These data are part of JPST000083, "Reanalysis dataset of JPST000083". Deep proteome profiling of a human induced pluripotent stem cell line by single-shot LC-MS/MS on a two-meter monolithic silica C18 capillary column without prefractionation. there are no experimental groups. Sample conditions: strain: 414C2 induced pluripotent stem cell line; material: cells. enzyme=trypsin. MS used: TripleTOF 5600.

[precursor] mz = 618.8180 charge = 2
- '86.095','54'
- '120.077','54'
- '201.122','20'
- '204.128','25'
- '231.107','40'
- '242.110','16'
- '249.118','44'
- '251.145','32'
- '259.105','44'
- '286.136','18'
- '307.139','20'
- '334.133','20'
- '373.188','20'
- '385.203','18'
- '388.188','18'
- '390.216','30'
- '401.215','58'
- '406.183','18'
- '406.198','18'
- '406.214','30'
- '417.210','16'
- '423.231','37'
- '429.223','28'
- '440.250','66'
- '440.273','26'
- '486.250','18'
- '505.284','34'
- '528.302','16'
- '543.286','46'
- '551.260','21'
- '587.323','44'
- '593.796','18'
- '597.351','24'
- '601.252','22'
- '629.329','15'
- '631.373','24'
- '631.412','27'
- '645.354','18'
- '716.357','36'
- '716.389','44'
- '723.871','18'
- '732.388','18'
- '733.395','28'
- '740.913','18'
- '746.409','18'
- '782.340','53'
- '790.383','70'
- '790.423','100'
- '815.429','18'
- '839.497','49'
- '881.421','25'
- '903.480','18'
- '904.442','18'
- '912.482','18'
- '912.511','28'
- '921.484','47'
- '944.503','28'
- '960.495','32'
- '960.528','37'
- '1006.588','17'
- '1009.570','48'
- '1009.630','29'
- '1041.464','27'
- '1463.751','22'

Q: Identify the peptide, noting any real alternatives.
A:
1) SLM(ox)VVGIDVC(cam)K - probable

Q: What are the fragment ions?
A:
- 307.139: y2 +C(cam)K
- 406.214: y3 +V
- 790.423: y7
- 201.122: b2 +SL
- 716.389: b7
- 429.223: b4-H2O
- 912.482: b9-H2O
- 86.095: imm L/I

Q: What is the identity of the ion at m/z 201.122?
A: m/z 201.122: b2, the first 2 residues (SL), charge 1+.

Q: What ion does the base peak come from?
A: Assignment for m/z 790.423: y7, i.e. the last 7 residues (VGIDVCK), charge 1+.

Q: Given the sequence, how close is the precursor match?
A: Compared with the calculated m/z (618.8200), the error amounts to -3.2 ppm.

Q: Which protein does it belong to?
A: Piwi-like protein 4 (PIWIL4, Q7Z3Z4), residues 616 to 626.